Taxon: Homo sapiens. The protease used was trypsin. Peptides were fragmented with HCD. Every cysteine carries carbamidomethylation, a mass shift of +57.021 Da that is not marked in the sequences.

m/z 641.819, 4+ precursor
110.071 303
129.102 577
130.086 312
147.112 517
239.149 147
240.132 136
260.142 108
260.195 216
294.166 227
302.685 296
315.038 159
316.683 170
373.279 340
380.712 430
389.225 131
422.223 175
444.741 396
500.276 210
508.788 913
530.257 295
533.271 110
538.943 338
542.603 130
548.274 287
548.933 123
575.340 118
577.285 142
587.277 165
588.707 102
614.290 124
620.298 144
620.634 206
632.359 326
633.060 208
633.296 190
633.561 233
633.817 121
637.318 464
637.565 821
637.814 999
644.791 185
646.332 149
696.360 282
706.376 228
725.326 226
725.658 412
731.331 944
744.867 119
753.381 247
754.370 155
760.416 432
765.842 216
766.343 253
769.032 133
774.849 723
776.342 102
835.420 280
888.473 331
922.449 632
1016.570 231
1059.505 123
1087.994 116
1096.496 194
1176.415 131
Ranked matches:
* HRQPLQQKPYN(+0.98)NHSEMSDLLK | high, 95%
Modifications: deamidation on N11
Elemental formula: C110H174N34O35S
Monoisotopic mass: 2563.2602 Da
Matched intensity: 79%
Source protein: m7GpppN-mRNA hydrolase (DCP2, Q8IU60)
Protein's organism: Homo sapiens
Observed mass: 2563.247 Da
Residues the ladder does not order: H1-R2, P9-Y10, S17-D18
What each peak is:
110.071 303 immonium H
129.102 577 y1-18
130.086 312 y1-17
147.112 517 y1
239.149 147 ?
240.132 136 ?
260.142 108 b4^2+
260.195 216 y2
294.166 227 b2
302.685 296 ?
315.038 159 ?
316.683 170 b5^2+
373.279 340 y3
380.712 430 b6^2+
389.225 131 ?
422.223 175 b3
444.741 396 b7^2+
500.276 210 b8-17^2+
508.788 913 b8^2+
530.257 295 y9^2+
533.271 110 ?
538.943 338 ?
542.603 130 ?
548.274 287 b13^3+
548.933 123 ?
575.340 118 y5
577.285 142 b14^3+
587.277 165 y10^2+
588.707 102 ?
614.290 124 ?
620.298 144 b15^3+
620.634 206 b15^3+ iso1
632.359 326 b5
633.060 208 ?
633.296 190 ?
633.561 233 ?
633.817 121 ?
637.318 464 p-18^4+
637.565 821 p-17^4+
637.814 999 p-17^4+ iso1
644.791 185 y11^2+
646.332 149 ?
696.360 282 b11^2+
706.376 228 y6
725.326 226 ?
725.658 412 ?
731.331 944 b18^3+
744.867 119 b12-17^2+
753.381 247 b12^2+
754.370 155 ?
760.416 432 b6
765.842 216 y13-18^2+
766.343 253 y13-18^2+ iso1
769.032 133 b19^3+
774.849 723 y13^2+
776.342 102 ?
835.420 280 y7
888.473 331 b7
922.449 632 y8
1016.570 231 b8
1059.505 123 y9
1087.994 116 ?
1096.496 194 b18^2+
1176.415 131 ?